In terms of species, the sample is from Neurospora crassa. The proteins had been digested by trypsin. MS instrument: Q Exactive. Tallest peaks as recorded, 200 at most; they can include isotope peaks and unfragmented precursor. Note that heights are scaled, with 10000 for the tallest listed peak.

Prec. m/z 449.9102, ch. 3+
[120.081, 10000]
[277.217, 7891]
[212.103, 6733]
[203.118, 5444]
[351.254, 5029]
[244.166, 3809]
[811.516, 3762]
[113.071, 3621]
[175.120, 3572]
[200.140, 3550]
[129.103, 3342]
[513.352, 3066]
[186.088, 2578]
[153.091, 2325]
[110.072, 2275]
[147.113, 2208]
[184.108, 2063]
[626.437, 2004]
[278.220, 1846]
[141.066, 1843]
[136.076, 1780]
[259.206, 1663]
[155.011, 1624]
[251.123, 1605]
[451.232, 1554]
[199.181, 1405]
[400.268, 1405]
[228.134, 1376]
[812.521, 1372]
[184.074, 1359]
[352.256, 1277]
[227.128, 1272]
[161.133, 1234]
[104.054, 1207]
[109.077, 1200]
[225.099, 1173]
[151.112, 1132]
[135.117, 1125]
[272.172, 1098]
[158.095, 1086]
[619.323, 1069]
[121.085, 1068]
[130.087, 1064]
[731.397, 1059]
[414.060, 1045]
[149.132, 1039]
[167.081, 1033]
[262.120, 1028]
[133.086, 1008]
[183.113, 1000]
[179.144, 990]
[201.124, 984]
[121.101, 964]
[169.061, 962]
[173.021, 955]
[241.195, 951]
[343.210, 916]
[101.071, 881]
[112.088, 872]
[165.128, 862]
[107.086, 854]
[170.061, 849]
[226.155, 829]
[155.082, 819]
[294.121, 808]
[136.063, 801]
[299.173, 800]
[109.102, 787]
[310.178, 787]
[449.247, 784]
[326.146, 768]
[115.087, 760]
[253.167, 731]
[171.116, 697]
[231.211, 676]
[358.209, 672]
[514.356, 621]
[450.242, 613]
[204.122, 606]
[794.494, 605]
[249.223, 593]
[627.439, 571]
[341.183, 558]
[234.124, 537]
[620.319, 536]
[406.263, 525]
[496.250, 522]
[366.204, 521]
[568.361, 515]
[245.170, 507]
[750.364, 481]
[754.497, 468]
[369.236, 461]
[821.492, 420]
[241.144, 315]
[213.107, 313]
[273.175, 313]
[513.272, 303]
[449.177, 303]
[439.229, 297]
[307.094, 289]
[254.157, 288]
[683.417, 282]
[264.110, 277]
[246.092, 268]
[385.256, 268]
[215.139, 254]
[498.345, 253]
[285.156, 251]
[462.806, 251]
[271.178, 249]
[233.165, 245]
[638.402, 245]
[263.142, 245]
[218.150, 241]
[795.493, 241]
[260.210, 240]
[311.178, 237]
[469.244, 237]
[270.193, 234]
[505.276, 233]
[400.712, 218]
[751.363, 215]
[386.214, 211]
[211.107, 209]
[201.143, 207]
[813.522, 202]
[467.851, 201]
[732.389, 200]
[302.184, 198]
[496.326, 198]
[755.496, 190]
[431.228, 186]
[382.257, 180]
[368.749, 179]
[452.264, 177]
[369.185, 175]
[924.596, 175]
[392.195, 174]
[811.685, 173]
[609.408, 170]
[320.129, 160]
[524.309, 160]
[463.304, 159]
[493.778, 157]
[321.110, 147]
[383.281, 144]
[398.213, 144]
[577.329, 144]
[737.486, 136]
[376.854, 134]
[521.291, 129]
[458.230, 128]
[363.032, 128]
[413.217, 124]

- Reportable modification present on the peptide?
  Yes. Modification entry: phosphorylation on S1.

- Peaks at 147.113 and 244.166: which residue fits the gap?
  Observed difference: 97.053. Matching residue: proline (P). Residue mass: 97.053.

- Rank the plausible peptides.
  {"S[Phospho]AANIGQLLRPK": "99%"}

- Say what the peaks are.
  101.07,Imm-Q
112.09,Imm-R-NH3
129.10,y1-H2O+
130.09,y1-NH3+
141.07,b2-H3PO4+
147.11,y1+
212.10,b3-H3PO4+
213.11,b3-H3PO4+ M+1
226.16,y2-H2O+
244.17,y2+
245.17,y2+ M+1
285.16,int(NIG)
299.17,int(ANI)
326.15,b4-H3PO4+
369.24,y6-NH3++
382.26,y3-H2O+
383.28,int(LLR)
400.27,y3+
406.26,y7++
413.22,int(NIGQ)
439.23,b5-H3PO4+
462.81,y8++
463.30,y8++ M+1
496.25,b6-H3PO4+
496.33,y4-NH3+
513.35,y4+
514.36,y4+ M+1
609.41,y5-NH3+
626.44,y5+
627.44,y5+ M+1
754.50,y6+
755.50,y6+ M+1
794.49,y7-NH3+
795.49,y7-NH3+ M+1
811.52,y7+
812.52,y7+ M+1
813.52,y7+ M+2
924.60,y8+

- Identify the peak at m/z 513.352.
  The signal at m/z 513.352 is annotated y4+: the last 4 residues (LRPK), charge 1+.

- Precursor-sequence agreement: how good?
  The m/z calculates to 449.9097, so the error is +1.2 ppm.

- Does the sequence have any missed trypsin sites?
  The peptide contains none.

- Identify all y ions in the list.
  y1, y2, y3, y4, y5, y6, y7 and y8.